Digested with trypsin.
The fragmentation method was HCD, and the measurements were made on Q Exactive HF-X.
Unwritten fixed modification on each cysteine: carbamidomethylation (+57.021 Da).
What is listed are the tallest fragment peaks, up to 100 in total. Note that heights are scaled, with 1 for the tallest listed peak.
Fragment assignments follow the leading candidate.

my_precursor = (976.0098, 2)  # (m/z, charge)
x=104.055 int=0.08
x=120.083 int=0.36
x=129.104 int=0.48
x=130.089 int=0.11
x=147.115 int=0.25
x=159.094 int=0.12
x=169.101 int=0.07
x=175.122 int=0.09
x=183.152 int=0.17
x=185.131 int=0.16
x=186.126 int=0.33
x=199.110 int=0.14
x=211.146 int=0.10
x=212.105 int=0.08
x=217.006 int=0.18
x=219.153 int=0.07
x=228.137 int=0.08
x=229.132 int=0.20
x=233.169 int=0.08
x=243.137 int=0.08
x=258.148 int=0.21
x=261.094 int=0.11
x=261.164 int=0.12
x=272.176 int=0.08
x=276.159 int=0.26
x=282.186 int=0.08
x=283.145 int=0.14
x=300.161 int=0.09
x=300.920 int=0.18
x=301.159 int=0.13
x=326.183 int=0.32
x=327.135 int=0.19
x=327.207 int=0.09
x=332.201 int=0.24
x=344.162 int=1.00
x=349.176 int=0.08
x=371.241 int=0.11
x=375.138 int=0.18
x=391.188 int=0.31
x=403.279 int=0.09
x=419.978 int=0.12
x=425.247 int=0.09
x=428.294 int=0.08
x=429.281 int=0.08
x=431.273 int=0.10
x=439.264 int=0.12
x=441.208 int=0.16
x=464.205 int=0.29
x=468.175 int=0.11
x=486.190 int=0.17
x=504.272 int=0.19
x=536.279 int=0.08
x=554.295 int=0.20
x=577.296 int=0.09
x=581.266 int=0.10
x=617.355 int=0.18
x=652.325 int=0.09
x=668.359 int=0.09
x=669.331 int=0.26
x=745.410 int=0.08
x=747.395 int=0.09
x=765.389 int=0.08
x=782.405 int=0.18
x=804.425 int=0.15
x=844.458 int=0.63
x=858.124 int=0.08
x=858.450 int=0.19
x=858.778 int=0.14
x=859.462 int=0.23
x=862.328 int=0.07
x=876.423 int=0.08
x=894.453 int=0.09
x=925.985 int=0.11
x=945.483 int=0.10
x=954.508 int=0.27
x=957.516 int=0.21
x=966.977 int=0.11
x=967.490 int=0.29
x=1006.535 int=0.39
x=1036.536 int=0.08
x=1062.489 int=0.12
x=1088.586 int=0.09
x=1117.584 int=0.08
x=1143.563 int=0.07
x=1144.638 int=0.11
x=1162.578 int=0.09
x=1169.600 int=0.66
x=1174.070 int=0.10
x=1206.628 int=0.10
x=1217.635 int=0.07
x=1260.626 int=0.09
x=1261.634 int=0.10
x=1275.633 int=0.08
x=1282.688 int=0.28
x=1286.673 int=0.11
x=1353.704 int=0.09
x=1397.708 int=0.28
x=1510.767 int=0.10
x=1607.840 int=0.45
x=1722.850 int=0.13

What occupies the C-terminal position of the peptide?
Lysine, i.e. K.

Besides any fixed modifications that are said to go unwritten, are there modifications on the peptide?
Yes, carbamylation on the N-terminus.

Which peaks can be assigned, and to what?
147.115 = y1, 276.159 = y2, 391.188 = y3, 504.272 = y4, 617.355 = y5, 745.410 = y6, 859.462 = y7, 1006.535 = y8, 1169.600 = y9, 1282.688 = y10, 1397.708 = y11, 1510.767 = y12, 1607.840 = y13, 804.425 = y13++, 1722.850 = y14, 925.985 = y15++, 229.132 = b2, 344.162 = b3, 441.208 = b4, 554.295 = b5, 669.331 = b6, 782.405 = b7, 945.483 = b8, 129.104 = y1-H2O, 130.089 = y1-NH3, 258.148 = y2-H2O, 747.395 = y12-NH3++, 212.105 = b2-NH3, 327.135 = b3-NH3, 536.279 = b5-H2O, 765.389 = b7-NH3, 894.453 = b15-NH3++, 966.977 = p-H2O++, 967.490 = p-NH3++, 183.152 = int PL-CO, 211.146 = int PL, 120.083 = F immonium

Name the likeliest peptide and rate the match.
1. [Carbamyl]-GKDPLDIYFNQLLDEK	90%

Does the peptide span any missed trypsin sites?
Total missed: 1 (after K2).

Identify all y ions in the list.
y1, y2, y3, y4, y5, y6, y7, y8, y9, y10, y11, y12, y13, y14 and y15.

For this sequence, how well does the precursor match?
+16.2 ppm, based on a calculated m/z of 975.9940.